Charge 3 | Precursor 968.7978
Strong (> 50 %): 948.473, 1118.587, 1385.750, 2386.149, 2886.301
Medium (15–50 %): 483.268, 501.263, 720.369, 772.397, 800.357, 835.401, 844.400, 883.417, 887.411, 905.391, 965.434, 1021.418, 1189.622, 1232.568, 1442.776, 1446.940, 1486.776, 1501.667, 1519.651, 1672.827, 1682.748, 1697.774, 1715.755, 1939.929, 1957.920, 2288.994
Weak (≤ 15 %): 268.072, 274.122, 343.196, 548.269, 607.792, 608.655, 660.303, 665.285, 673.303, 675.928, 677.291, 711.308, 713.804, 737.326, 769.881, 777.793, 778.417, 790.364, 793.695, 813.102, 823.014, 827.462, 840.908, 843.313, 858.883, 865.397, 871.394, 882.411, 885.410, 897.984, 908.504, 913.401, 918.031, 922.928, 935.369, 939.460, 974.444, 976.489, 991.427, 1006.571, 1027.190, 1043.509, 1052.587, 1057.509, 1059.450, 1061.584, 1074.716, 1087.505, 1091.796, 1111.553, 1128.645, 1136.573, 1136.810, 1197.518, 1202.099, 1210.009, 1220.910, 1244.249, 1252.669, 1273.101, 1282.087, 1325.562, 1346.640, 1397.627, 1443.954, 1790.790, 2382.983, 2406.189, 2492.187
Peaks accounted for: 720.369 -> y6 | 835.401 -> y7 +D | 948.473 -> y8 +L | 1061.584 -> y9 +I | 1118.587 -> y10 +G | 1189.622 -> y11 +A | 1385.750 -> y13 +PV | 1442.776 -> y14 +G | 772.397 -> y15++ +T | 1672.827 -> y16 +E | 343.196 -> b3 +TQL | 501.263 -> b5 +AS | 790.364 -> b7 +W[Oxidation]S | 905.391 -> b8 +D | 1519.651 -> b14 | 1715.755 -> b16 +PV | 2386.149 -> y22-H2O | 1273.101 -> y24-NH3++ | 1501.667 -> b14-H2O | 1697.774 -> b16-H2O | 1939.929 -> b19-NH3
Top hit: TQLASW[Oxidation]SDPTEETGPVAGILDTETLEK - low, 40%; none of these - low, 60%
Neutral mass: 2903.372 Da

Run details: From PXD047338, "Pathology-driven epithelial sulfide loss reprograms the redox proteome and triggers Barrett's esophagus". Organism(s): Homo sapiens. The sample: material: esophageal biopsy. For digestion, trypsin was used. The measurements were made on timsTOF Pro 2.